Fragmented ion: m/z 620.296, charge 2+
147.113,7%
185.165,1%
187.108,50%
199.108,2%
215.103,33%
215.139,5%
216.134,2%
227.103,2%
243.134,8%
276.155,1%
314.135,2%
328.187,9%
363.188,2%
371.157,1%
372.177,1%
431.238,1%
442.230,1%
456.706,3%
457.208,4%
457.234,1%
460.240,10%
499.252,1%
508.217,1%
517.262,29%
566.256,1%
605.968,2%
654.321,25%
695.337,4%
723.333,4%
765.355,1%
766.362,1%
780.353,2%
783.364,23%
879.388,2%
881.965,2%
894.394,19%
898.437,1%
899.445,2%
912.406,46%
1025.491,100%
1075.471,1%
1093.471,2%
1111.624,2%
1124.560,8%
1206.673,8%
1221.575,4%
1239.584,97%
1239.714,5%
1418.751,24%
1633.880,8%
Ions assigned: {"147.113": "y1", "187.108": "a2", "215.103": "b2", "215.139": "int. IE-CO", "243.134": "int. IE", "276.155": "y2", "314.135": "int. PSE", "328.187": "b3", "363.188": "y3", "371.157": "int. GPSE", "372.177": "int. IEE", "442.230": "y4-H2O", "456.706": "y8++", "457.234": "b4", "460.240": "y4", "499.252": "y5-H2O", "517.262": "y5", "654.321": "y6", "695.337": "a6", "723.333": "b6", "765.355": "y7-H2O", "780.353": "b7", "783.364": "y7", "894.394": "y8-H2O", "912.406": "y8", "1025.491": "y9", "1075.471": "b10-H2O", "1093.471": "b10", "1124.560": "y10", "1239.584": "p"}
Hits: {"DVIEEHGPSEK": "99%"}
Modifications: none
Elemental formula: C52H82N14O21
Monoisotopic mass: 1238.5779 Da
Share of listed intensity explained: 87%
Protein match: RNA-binding protein FXR1 (Fxr1, Q61584)
Residues: 624-634
Organism: Mus musculus
Precursor neutral mass: 1238.577 Da
Order not shown by the fragments: none

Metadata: Species sampled: Mus musculus. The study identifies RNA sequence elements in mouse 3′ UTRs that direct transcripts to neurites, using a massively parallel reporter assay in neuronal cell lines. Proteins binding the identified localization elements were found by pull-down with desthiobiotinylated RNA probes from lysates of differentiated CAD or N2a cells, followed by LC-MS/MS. Protein cleavage by trypsin. The instrument in this experiment was Q Exactive HF. Charge deconvolution was applied to those fragments whose charge was readable.